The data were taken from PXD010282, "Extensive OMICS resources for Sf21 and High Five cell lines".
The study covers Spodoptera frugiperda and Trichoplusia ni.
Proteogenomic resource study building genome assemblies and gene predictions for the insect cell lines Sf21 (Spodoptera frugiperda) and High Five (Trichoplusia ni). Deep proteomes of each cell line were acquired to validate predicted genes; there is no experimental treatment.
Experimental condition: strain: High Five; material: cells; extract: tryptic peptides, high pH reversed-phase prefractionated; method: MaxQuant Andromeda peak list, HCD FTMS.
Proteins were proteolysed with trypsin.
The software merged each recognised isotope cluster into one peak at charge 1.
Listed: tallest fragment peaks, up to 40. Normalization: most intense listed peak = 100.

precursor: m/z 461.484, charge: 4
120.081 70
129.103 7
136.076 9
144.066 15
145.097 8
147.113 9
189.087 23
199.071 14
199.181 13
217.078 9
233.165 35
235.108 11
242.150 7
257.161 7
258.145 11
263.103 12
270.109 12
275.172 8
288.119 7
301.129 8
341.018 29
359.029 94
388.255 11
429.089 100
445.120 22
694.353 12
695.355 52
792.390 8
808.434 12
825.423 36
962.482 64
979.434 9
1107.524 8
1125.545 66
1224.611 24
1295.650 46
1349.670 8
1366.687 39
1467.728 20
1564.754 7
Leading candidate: LFDTAAVYHNEGHLQK (prob. 0.99)
Organism: Trichoplusia ni
Neutral mass: 1841.907 Da
Assigned peaks: 147.11 is y1, 275.17 is y2, 388.26 is y3, 825.42 is y7, 962.48 is y8, 1125.55 is y9, 1224.61 is y10, 1295.65 is y11, 1366.69 is y12, 1467.73 is y13, 129.10 is y1-H2O, 257.16 is y2-H2O, 258.15 is y2-NH3, 694.35 is y6-NH3, 1107.52 is y9-H2O, 1349.67 is y12-NH3, 1564.75 is y14-H2O, 233.17 is a2, 235.11 is internal FD-CO, 242.15 is internal LQ, 263.10 is internal FD, 270.11 is internal DTA-H2O, 288.12 is internal DTA, 301.13 is internal YH, 120.08 is F immonium, 136.08 is Y immonium